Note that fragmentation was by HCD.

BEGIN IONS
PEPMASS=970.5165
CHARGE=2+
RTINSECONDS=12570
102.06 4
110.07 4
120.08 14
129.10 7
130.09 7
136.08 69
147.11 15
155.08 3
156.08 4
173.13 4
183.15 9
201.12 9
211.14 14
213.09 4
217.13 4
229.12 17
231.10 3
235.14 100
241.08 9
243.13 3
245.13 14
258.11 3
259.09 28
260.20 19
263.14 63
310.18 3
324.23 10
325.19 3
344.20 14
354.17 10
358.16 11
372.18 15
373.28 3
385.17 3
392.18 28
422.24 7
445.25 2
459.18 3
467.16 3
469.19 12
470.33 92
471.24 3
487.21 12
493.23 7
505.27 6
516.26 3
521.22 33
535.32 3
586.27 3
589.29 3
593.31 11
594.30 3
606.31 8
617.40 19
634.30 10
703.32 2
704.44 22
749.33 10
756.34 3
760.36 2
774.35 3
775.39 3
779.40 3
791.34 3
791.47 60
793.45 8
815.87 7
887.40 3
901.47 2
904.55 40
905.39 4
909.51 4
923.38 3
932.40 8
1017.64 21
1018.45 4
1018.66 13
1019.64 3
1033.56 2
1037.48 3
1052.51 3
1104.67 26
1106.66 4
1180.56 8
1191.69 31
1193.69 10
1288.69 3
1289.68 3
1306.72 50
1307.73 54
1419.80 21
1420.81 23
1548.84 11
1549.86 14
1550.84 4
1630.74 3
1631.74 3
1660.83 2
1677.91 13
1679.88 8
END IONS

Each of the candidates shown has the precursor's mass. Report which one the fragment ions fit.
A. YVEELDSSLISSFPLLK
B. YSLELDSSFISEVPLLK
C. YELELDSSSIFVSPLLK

Choice A (YVEELDSSLISSFPLLK). Series b and y, matched ions: 20 for A, 6 for B and 4 for C.

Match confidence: 99%
Interpreted peaks: y1+ (147.11), y2+ (260.20), y3+ (373.28), y4+ (470.33), y5+ (617.40), y6+ (704.44), y7+ (791.47), y8+ (904.55), y9+ (1017.64), y10+ (1104.67), y11+ (1191.69), y12+ (1306.72), y13+ (1419.80), y14+ (1548.84), y15+ (1677.91), b2+ (263.14), b3+ (392.18), b4+ (521.22), b5+ (634.30), b6+ (749.33), y1-H2O+ (129.10), y1-NH3+ (130.09), y12-NH3+ (1289.68), b2-H2O+ (245.13), b8-H2O+ (905.39), a2+ (235.14), a4+ (493.23), a5+ (606.31), internal SL-CO (173.13), internal PL-CO (183.15), internal SL (201.12), internal PL (211.14), internal VE (229.12), internal EE-CO (231.10), internal EE-H2O (241.08), internal EL (243.13), internal EE (259.09), internal PLL (324.23), internal EEL-H2O (354.17), internal VEE (358.16), internal EEL (372.18), internal SFPL (445.25), internal VEEL (471.24), internal EELD (487.21), imm E (102.06), imm F (120.08), imm Y (136.08), y12+ isotope (1307.73), y13+ isotope (1420.81)